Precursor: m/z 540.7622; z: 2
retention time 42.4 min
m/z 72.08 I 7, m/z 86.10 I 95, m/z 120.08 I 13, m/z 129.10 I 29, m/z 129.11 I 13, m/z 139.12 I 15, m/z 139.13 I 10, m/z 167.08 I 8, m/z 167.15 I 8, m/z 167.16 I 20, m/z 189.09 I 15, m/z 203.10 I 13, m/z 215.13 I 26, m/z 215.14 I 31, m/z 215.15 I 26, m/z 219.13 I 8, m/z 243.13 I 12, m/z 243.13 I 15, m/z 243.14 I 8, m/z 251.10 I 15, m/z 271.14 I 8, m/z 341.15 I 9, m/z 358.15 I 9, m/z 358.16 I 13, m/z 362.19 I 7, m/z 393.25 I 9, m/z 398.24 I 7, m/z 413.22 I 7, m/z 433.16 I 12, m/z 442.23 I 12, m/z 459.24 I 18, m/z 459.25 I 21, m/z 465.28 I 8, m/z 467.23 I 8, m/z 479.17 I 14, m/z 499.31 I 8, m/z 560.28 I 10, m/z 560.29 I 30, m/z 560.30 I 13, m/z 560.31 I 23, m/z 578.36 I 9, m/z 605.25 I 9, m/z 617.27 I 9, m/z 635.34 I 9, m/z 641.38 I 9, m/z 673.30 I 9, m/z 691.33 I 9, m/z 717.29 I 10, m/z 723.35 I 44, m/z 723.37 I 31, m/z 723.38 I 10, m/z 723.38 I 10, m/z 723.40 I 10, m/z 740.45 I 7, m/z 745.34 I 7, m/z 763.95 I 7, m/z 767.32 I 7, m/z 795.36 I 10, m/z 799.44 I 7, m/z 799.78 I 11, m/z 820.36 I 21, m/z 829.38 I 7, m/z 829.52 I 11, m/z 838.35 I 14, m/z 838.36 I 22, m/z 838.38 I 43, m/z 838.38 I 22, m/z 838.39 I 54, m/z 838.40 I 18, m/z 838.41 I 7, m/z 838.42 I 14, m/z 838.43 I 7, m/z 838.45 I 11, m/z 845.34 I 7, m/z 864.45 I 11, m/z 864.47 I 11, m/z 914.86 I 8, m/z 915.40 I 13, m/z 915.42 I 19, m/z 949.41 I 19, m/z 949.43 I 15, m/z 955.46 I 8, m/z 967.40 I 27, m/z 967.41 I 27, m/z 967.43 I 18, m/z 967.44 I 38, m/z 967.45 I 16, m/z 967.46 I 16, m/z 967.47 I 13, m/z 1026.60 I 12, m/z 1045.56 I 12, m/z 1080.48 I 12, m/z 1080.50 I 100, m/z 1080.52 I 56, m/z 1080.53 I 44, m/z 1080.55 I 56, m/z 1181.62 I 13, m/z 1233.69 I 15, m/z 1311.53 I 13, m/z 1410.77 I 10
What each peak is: y_3 +HRF 459.24 | y_4 +T 560.29 | y_5 +Y 723.35 | y_6 +D 838.38 | y_7 +E 967.43 | b_2 +IE 243.13 | b_3 +D 358.16 | b_7 915.42 | y_3-NH3 442.23 | y_6-H2O 820.36 | y_7-H2O 949.41 | a_2 215.14 | parent 1080.50 | immonium L/I 86.10 | immonium F 120.08
Likeliest peptide: IEDYTHRF (99%)
Modified residues: none; Elemental formula: C49H69N13O15; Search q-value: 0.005; Source protein: Protein SCAI (SCAI, Q8N9R8); Position in protein: 209-216; Precursor neutral mass: 1079.510 Da

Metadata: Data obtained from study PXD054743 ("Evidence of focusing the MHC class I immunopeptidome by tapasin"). Sample origin: Homo sapiens. Experimental condition: strain: LCL 721.220; material: B-lymphoblast cell line; genotype: HLA-B*44:02 with tapasin; extract: MHC class I immunoaffinity purified peptides, acid eluted; fraction: 6. Digestion protocol: none (no protease). Tandem mass spectra were obtained on TripleTOF 5600.